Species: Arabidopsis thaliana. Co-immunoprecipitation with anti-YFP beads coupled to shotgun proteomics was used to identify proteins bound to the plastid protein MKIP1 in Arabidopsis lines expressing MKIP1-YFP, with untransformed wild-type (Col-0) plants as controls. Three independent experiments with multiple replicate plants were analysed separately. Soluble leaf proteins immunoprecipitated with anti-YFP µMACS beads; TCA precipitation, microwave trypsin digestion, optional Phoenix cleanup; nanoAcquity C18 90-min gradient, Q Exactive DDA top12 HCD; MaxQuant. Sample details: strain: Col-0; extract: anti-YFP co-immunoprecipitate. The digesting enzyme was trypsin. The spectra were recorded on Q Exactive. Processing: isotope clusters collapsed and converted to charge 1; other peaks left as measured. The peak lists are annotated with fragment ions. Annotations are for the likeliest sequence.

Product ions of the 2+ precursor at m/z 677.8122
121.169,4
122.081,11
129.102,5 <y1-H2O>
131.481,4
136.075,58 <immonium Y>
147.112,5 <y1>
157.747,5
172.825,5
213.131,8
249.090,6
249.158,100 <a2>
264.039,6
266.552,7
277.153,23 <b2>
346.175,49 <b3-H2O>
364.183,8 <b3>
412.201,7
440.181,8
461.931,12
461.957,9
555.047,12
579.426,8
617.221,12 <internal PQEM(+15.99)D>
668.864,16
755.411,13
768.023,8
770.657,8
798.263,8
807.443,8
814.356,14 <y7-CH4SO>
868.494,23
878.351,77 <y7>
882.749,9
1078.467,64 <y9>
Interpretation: YLSLPQEM(+15.99)DDK
ID confidence: 90%
PTMs: oxidation on M8
Chemical formula: C58H91N13O22S
Calculated monoisotopic mass: 1353.6122 Da
Error: -1.8 ppm
Matched intensity: 67%
Bonds covered: 4 of 10
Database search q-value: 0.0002
Neutral mass: 1353.610 Da
Stretches of unproven order: Y1-L2, P5-D10